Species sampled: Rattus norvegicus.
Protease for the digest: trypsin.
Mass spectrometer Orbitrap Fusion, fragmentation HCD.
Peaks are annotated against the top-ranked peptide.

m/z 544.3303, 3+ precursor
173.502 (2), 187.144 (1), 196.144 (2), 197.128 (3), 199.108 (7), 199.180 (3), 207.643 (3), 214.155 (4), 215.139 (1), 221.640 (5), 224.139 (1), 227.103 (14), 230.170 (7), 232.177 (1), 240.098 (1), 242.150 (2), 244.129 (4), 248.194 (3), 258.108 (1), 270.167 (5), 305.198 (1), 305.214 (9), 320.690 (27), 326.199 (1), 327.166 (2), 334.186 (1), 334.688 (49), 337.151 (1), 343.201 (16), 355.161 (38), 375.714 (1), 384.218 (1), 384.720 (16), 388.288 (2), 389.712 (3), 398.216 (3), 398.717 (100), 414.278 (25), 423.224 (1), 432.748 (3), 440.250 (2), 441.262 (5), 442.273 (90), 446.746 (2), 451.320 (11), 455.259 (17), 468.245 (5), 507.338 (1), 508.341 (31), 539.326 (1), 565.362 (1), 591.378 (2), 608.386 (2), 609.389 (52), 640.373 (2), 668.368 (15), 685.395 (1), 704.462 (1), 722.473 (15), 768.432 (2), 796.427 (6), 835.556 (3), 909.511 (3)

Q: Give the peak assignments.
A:
* 221.64 = b1++
* 240.10 = internal QE-H2O
* 258.11 = internal QE
* 270.17 = b2++
* 305.20 = y3++
* 305.21 = whole tag
* 337.15 = internal PQE-H2O
* 355.16 = internal PQE
* 389.71 = b4-H2O++
* 398.72 = b4++
* 414.28 = a1
* 442.27 = b1
* 446.75 = b5-NH3++
* 451.32 = y1
* 455.26 = b5++
* 468.25 = internal PQEL
* 539.33 = b2
* 591.38 = y3-H2O
* 609.39 = y3
* 704.46 = y4-H2O
* 722.47 = y4
* 768.43 = a4
* 796.43 = b4
* 835.56 = y5
* 909.51 = b5

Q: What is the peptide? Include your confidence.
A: [TMTpro]-HPQELLASK[TMTpro] - highly likely, 95%; [TMTpro]-HPEQLLASK[TMTpro] - less likely, 5%